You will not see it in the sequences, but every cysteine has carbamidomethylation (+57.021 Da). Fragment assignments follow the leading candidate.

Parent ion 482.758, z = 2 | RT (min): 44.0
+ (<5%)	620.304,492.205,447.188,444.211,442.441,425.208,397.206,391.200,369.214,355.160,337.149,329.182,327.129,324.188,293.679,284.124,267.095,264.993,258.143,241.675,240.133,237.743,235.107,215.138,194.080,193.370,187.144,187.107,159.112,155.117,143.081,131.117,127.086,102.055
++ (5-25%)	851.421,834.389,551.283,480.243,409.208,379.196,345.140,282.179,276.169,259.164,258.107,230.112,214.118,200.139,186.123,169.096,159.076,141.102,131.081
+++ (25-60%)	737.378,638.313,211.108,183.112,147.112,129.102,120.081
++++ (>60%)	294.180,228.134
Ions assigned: 147.112 is y(1) +K, 294.180 is y(2) +F, 409.208 is y(3) +D, 480.243 is y(4) +A, 551.283 is y(5) +A, 638.313 is y(6) +S, 737.378 is y(7) +V, 851.421 is y(8) +N, 228.134 is b(2) +LN, 129.102 is y(1)-H2O, 276.169 is y(2)-H2O, 391.200 is y(3)-H2O, 620.304 is y(6)-H2O, 834.389 is y(8)-NH3, 211.108 is b(2)-NH3, 397.206 is b(4)-NH3, 200.139 is a(2), 131.081 is int(SA-CO), 143.081 is int(AA), 159.076 is int(SA), 159.112 is int(VS-CO), 169.096 is int(VS-H2O), 186.123 is int(NV-CO), 187.107 is int(VS), 214.118 is int(NV), 230.112 is int(SAA), 240.133 is int(VSA-H2O), 258.107 is int(AAD), 258.143 is int(VSA), 329.182 is int(VSAA), 345.140 is int(SAAD), 120.081 is imm F
First choice: LNVSAADFK (prob. 99%)
Formula: C43H69N11O14
Bond coverage: 8 of 8
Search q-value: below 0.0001
From protein: Acyl carrier protein (acpP, A0AA87NNB5)
Neutral mass: 963.501 Da

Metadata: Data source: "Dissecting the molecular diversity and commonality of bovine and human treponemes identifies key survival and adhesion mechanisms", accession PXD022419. Sample conditions: material: cell pellet. The digestion used trypsin. Mass spectrometer: Q Exactive.